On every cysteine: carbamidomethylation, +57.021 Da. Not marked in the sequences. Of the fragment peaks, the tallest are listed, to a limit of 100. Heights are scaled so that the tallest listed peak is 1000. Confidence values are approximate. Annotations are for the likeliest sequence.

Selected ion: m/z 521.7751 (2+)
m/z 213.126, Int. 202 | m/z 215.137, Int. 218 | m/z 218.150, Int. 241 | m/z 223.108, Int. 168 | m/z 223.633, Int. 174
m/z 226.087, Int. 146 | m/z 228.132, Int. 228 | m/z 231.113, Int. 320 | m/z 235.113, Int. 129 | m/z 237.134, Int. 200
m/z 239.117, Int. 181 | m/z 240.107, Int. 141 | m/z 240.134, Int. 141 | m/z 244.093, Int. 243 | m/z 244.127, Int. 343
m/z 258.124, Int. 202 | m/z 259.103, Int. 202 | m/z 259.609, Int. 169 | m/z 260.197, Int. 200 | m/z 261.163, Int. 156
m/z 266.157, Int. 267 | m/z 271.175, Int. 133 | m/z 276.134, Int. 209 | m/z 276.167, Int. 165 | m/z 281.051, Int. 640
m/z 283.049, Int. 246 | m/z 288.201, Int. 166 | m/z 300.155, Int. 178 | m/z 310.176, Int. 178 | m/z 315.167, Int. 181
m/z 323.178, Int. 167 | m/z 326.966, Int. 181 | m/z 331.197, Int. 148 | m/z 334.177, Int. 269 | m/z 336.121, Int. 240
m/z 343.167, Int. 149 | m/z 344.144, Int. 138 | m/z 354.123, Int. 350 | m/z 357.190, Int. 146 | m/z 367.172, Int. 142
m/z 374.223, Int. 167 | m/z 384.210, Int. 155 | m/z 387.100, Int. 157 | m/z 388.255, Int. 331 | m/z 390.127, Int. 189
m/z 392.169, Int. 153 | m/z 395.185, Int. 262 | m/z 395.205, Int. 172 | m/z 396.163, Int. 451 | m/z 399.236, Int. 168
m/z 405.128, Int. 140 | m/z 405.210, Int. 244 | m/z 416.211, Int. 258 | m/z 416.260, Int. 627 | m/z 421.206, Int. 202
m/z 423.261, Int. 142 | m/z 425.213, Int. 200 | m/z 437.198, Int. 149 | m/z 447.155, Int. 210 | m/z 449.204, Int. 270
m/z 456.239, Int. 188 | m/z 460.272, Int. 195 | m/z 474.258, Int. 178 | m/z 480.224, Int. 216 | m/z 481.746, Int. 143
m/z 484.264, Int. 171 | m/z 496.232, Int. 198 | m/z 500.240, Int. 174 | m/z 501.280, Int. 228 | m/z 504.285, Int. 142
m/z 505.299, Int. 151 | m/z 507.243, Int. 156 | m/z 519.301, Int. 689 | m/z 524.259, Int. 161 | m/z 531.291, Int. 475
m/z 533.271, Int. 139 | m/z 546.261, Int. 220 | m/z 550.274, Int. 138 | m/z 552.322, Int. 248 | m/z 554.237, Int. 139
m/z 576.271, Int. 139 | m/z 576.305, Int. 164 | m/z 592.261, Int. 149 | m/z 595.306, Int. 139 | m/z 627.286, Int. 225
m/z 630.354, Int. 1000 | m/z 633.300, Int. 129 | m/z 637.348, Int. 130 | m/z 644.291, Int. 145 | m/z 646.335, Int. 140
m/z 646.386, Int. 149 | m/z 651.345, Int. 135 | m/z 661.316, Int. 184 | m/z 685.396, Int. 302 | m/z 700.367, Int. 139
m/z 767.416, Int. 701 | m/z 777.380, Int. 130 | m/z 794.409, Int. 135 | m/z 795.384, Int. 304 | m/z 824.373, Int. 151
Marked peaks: y2 at 288.201, y3 at 416.260, y4 at 531.291, y5 at 630.354, y6 at 767.416, y6++ at 384.210, b2 at 276.134, b5 at 627.286, y2-NH3 at 271.175, y3-NH3 at 399.236, b2-H2O at 258.124, b2-NH3 at 259.103, b3-H2O at 395.185, b3-NH3 at 396.163
Assignment: QFHVDQLR [98%]
Molecular formula: C46H71N15O13 | Calculated mass: 1041.5356 Da | Bond coverage: 5 of 7 | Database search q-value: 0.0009 | Precursor neutral mass: 1041.536 Da

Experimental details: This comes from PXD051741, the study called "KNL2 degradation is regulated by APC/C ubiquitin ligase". The sample derives from Arabidopsis thaliana. Recorded for this sample: extract: IgG bead affinity purification, in-gel tryptic digest. Digestion: trypsin. Acquisition instrument: maXis.